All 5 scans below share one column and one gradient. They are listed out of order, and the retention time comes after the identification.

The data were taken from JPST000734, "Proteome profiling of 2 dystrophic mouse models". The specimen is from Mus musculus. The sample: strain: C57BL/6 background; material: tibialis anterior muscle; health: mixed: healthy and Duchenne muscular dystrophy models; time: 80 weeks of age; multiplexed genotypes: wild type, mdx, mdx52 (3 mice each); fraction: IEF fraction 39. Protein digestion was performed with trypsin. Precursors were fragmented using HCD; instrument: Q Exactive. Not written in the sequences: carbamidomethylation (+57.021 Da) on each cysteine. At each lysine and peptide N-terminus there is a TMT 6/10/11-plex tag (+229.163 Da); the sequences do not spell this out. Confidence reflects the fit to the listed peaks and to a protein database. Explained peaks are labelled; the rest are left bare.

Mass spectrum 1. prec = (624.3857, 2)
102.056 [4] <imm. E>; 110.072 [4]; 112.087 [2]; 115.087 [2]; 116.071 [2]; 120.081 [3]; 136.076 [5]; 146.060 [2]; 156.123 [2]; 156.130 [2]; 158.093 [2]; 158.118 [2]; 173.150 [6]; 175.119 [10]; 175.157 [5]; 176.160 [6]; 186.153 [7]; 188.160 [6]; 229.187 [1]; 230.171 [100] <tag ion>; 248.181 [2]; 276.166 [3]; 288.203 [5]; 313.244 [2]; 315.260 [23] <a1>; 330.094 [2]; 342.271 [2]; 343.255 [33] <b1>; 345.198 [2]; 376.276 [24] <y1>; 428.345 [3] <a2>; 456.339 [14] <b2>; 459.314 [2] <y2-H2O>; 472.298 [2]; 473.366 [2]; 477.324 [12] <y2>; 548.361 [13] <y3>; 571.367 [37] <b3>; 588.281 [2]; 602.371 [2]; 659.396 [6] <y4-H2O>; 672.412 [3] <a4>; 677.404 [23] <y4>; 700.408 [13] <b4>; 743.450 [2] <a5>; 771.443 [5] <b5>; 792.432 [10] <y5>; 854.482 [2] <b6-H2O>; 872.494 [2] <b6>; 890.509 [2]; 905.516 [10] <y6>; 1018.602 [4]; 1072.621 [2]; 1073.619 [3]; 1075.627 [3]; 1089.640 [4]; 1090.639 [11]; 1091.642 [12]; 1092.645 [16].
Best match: LLDEATK
Assignment confidence: 99%
tR = 38.8 min

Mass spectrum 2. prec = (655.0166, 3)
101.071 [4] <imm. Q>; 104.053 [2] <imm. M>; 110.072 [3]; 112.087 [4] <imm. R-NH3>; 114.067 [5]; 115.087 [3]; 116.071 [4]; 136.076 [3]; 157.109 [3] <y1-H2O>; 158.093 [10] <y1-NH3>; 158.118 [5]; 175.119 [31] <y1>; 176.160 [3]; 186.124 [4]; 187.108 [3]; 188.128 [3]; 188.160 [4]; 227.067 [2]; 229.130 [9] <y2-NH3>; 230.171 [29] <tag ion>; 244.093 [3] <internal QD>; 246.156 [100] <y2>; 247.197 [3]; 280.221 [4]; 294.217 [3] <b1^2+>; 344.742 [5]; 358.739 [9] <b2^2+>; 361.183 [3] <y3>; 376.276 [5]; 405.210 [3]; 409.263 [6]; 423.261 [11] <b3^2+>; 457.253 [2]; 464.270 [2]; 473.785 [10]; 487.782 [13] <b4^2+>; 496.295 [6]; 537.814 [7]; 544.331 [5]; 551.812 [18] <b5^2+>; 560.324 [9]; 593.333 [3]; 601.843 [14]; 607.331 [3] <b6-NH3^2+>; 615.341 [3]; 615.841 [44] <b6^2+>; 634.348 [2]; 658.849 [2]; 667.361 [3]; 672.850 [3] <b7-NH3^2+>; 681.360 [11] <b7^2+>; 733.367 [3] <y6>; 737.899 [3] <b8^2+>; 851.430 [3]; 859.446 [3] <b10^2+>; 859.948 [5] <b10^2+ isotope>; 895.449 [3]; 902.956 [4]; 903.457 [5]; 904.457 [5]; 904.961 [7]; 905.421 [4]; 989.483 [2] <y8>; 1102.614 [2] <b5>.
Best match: KEEEQQMLQDAR
Assignment confidence: 99%
tR = 28.5 min

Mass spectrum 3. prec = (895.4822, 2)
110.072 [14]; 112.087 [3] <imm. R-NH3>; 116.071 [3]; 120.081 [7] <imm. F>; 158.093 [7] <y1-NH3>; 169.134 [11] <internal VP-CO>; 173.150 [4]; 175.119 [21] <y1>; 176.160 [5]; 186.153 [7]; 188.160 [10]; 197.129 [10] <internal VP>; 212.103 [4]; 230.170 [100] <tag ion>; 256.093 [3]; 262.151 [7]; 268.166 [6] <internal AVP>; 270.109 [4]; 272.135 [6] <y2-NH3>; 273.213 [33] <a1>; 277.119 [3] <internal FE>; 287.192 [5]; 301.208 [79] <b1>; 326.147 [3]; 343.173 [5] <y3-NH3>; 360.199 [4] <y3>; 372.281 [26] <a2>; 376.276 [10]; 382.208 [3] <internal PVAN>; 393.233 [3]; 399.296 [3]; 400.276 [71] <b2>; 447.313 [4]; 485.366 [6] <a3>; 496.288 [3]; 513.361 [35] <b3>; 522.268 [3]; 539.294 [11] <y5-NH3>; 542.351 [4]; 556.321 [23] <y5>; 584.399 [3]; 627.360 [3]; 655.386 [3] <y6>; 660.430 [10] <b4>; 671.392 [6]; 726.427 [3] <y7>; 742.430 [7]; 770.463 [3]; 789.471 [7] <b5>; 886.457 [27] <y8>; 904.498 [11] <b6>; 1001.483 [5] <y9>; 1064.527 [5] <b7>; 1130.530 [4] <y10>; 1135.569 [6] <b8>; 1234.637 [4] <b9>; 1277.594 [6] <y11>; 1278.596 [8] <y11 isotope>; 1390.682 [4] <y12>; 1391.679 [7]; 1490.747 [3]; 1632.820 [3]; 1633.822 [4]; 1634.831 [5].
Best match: AVIFEDCAVPVANR
Assignment confidence: 99%
tR = 48.6 min

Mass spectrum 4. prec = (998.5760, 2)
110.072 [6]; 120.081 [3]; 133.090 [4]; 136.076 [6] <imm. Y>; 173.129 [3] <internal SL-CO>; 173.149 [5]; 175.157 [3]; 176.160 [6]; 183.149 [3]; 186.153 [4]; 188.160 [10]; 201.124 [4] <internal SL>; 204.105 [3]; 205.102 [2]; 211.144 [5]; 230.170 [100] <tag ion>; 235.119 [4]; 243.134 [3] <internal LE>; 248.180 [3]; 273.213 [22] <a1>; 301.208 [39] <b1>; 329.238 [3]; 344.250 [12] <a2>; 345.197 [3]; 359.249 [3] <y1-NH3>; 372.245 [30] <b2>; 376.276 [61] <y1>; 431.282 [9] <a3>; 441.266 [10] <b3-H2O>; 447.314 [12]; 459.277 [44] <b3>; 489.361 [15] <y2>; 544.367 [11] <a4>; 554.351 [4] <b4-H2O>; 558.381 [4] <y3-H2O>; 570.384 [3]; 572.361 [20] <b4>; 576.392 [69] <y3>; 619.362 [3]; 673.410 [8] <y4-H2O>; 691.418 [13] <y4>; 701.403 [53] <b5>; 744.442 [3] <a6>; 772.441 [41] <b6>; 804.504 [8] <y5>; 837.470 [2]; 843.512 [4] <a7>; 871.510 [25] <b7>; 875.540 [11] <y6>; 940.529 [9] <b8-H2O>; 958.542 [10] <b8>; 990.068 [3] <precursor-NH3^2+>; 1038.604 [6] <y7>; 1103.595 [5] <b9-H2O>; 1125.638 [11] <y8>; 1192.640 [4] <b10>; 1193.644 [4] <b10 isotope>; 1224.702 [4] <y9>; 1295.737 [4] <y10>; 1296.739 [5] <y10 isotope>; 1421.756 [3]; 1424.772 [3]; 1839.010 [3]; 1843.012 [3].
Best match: AASLEAVSYAIDSLK
Assignment confidence: 99%
tR = 58.3 min

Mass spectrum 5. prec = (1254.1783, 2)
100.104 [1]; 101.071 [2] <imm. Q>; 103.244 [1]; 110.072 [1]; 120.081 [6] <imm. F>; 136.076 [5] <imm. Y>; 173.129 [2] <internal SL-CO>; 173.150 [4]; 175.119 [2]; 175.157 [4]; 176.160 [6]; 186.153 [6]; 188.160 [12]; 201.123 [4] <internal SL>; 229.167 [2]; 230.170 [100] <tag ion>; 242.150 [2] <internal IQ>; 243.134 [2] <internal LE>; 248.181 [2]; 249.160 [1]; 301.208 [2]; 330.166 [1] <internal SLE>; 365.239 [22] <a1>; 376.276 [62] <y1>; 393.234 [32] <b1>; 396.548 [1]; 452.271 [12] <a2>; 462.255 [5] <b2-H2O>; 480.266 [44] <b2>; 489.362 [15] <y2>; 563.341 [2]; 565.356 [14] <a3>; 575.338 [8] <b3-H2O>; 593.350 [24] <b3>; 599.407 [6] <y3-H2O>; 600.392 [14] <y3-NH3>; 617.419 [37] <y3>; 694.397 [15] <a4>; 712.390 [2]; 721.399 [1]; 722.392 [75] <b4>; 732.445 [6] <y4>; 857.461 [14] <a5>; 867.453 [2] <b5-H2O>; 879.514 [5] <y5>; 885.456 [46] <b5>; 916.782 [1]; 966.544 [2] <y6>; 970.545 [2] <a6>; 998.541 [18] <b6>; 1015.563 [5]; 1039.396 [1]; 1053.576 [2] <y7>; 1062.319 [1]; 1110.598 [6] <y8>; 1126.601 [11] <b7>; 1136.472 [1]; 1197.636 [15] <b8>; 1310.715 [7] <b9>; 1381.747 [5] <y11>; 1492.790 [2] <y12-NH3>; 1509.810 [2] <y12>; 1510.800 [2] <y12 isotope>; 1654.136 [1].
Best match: YSLEYIQALSGSSFDQIK
Assignment confidence: 99%
tR = 57.8 min